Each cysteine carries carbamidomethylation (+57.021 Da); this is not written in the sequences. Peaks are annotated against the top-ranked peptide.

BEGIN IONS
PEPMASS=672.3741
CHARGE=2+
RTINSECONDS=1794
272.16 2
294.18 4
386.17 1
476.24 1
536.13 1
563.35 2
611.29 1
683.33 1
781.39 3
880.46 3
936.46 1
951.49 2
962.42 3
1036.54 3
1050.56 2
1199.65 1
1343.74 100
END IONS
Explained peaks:
y2 +FK 294.18
y5 +VAV 563.35
b3 +RDN 386.17
b5 +PQ 611.29
b7 +AV 781.39
b8 +V 880.46
b9 +A 951.49
b9(2+) 476.24
b10 +V 1050.56
prec 1343.74
First choice: RDNPQAVVAVFK [90%]
Calculated monoisotopic mass: 1342.7357 Da
Precursor error: -1.6 ppm
Share of listed intensity explained: 91%
Backbone bonds with an ion: 6 of 11
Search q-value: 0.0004
Source protein: 23S rRNA methyltransferase (CCNA_01245, A0A0H3C6W2)
Organism: Caulobacter vibrioides
Observed mass: 1342.734 Da
Stretches of unproven order: R1-N3, P4-Q5, A6-V7, F11-K12

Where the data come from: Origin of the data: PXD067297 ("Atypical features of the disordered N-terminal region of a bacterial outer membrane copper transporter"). The sample was obtained from Caulobacter vibrioides NA1000. Recorded for this sample: strain: NA1000; medium: PYE. Protein cleavage by trypsin. Data were collected on timsTOF Pro.